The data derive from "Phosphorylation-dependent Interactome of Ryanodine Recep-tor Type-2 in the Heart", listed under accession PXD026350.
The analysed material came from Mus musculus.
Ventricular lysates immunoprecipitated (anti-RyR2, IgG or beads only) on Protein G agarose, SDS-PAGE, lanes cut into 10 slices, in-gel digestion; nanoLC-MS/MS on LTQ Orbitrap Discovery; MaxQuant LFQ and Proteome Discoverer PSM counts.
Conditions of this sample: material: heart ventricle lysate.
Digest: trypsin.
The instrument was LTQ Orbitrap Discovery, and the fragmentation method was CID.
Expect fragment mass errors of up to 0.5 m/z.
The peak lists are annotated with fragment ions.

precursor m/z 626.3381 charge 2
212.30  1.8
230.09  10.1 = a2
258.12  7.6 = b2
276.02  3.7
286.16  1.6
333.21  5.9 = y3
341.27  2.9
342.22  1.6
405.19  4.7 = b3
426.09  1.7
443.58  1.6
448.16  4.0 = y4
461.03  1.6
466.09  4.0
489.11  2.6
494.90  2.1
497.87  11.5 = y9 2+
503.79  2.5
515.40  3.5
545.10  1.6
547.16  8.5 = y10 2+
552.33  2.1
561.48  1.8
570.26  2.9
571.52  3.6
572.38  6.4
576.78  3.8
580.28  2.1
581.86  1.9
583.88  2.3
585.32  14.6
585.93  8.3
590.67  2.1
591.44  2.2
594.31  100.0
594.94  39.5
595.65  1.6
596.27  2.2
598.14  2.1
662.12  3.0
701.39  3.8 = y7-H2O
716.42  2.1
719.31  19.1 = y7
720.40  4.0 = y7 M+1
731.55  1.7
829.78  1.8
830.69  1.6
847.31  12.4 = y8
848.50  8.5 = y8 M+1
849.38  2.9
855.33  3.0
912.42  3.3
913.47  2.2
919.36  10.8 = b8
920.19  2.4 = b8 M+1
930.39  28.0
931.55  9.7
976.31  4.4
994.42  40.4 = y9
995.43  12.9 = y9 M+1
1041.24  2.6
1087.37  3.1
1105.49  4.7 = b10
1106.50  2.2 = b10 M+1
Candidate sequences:
#1 (+57.02)-TVM(+15.99)KTGLDSVK: more likely than not
Observed mass: 1250.662 Da